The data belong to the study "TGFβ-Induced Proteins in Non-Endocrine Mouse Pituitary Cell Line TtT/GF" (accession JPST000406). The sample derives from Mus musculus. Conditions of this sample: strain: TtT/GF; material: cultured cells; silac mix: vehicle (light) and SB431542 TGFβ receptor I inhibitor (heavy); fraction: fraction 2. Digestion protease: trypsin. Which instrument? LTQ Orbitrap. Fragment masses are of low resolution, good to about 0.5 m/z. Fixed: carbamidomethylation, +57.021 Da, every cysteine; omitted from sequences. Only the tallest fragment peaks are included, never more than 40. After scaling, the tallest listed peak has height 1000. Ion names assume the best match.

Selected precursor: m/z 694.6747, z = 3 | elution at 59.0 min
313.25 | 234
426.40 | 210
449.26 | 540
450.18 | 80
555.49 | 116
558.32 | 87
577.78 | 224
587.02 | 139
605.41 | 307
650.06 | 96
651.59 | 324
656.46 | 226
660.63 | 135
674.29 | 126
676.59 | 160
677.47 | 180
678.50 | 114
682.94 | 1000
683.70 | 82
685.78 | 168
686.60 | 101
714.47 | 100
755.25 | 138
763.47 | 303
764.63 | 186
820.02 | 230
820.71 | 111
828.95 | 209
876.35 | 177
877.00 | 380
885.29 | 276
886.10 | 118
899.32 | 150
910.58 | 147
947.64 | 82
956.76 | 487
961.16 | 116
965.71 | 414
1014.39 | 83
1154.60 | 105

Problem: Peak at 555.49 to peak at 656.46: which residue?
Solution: Delta = 100.97; match: threonine (T) (residue mass 101.05).

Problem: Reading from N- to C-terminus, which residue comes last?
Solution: Residue: lysine (K).

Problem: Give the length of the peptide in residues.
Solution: 18 amino acid residues.

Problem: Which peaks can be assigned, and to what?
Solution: 313.25 [y2+], 426.40 [y3+], 555.49 [y4+], 656.46 [y5+], 1014.39 [y8+], 558.32 [y9++], 587.02 [y10++], 660.63 [y11++], 605.41 [b5+], 763.47 [b7+], 910.58 [b8+], 650.06 [b12++], 828.95 [b15++], 965.71 [b17++], 1154.60 [y10-H2O+], 577.78 [y10-H2O++], 651.59 [y11-H2O++], 820.02 [b15-H2O++], 956.76 [b17-H2O++]

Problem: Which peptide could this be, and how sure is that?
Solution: K[+6.0201]EDLISAFGTDDQTEICK[+6.0201] (99%)

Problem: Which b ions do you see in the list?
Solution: b5, b7, b8, b12, b15 and b17.

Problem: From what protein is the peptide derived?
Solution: Ribosome maturation protein SBDS (Sbds, P70122), residues 68 to 85.